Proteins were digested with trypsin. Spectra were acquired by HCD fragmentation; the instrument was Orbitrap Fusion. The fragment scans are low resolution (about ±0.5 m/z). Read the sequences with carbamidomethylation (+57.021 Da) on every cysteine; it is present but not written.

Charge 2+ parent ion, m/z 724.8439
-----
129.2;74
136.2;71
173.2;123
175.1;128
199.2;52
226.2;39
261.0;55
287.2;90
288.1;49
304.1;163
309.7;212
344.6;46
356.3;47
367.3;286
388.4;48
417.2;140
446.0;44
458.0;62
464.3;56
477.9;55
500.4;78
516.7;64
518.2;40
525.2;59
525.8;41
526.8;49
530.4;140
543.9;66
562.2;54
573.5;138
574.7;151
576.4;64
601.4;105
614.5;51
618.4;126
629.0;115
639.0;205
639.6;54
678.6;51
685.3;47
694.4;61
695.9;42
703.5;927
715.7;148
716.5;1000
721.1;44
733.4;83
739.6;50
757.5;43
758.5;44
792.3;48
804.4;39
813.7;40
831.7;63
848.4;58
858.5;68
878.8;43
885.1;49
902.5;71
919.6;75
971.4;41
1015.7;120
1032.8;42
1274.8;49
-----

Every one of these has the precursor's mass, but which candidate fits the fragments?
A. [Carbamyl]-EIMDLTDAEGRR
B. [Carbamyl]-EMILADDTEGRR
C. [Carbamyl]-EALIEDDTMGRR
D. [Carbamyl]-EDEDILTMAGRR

B
The b and y ions that match come to 10 for A, 19 for B, 5 for C and 11 for D.

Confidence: 90%
Fragment annotation:
y6²⁺: 367.3
y11²⁺: 639.0
b2: 304.1
prec-H2O²⁺: 715.7
b3: 417.2
b4: 530.4
a5 or y10²⁺: 573.5
y1: 175.1
y5: 618.4
b1: 173.2
y9-NH3: 1015.7
b11-H2O²⁺: 629.0
b5: 601.4
b2-NH3: 287.2
y6: 733.4
y4-NH3: 500.4
y8: 919.6
y8-NH3: 902.5
y7: 848.4
b11: 1274.8
y3: 388.4
y9: 1032.8